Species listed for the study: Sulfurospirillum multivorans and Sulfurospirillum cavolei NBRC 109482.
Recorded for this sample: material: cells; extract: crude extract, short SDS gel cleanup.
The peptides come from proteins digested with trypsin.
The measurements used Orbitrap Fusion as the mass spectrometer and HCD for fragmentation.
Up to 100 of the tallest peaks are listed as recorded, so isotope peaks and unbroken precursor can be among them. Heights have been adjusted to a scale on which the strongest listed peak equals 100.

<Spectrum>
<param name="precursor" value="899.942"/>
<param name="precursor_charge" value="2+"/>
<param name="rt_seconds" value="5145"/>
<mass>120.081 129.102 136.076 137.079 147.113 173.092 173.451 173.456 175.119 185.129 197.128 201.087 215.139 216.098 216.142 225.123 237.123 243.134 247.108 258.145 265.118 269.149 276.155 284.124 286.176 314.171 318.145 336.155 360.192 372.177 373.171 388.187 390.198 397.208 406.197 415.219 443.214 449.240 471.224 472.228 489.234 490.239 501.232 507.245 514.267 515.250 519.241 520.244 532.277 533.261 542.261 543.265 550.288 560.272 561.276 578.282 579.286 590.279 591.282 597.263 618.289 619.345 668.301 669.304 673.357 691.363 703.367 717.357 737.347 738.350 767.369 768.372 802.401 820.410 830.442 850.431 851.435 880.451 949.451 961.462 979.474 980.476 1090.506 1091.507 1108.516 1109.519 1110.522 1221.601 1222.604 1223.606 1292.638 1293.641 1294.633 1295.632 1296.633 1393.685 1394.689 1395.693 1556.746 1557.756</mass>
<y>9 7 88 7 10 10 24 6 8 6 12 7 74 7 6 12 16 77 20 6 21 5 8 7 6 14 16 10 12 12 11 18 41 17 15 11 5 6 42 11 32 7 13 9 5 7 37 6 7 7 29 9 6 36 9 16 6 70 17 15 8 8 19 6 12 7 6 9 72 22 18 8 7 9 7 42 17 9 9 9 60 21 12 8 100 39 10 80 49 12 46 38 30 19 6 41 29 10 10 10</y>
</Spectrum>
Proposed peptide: ELYTALEELFAENEK
Reliability: confident, 99%
Monoisotopic mass: 1797.8673 Da; Explained intensity: 83%; Observed mass: 1797.869 Da
Matched peaks: 147.113 y1, 276.155 y2, 390.198 y3, 519.241 y4, 590.279 y5, 737.347 y6, 850.431 y7, 979.474 y8, 1108.516 y9, 1221.601 y10, 1292.638 y11, 1393.685 y12, 1556.746 y13, 243.134 b2, 406.197 b3, 507.245 b4, 578.282 b5, 691.363 b6, 820.410 b7, 949.451 b8, 129.102 y1-18, 258.145 y2-18, 373.171 y3-17, 501.232 y4-18, 961.462 y8-18, 1090.506 y9-18, 225.123 b2-18, 388.187 b3-18, 489.234 b4-18, 560.272 b5-18, 673.357 b6-18, 802.401 b7-18, 215.139 a2, 550.288 a5, 173.092 internal-TA, 185.129 internal-AL, 201.087 internal-AE, 237.123 internal-YT-28, 247.108 internal-YT-18, 265.118 internal-YT, 286.176 internal-TAL, 314.171 internal-ALE, 318.145 internal-YTA-18, 336.155 internal-YTA, 372.177 internal-LEE, 415.219 internal-TALE, 443.214 internal-ALEE, 449.240 internal-LYTA, 120.081 imm. F, 136.076 imm. Y, 137.079 imm. Y M+1, 216.142 a2 M+1, 490.239 b4-18 M+1, 520.244 y4 M+1, 561.276 b5-18 M+1, 579.286 b5 M+1, 591.282 y5 M+1, 738.350 y6 M+1, 851.435 y7 M+1, 980.476 y8 M+1, 1091.507 y9-18 M+1, 1109.519 y9 M+1, 1110.522 y9 M+2, 1222.604 y10 M+1, 1223.606 y10 M+2, 1293.641 y11 M+1, 1294.633 y11 M+2, 1295.632 y11 M+3, 1394.689 y12 M+1, 1395.693 y12 M+2, 1557.756 y13 M+1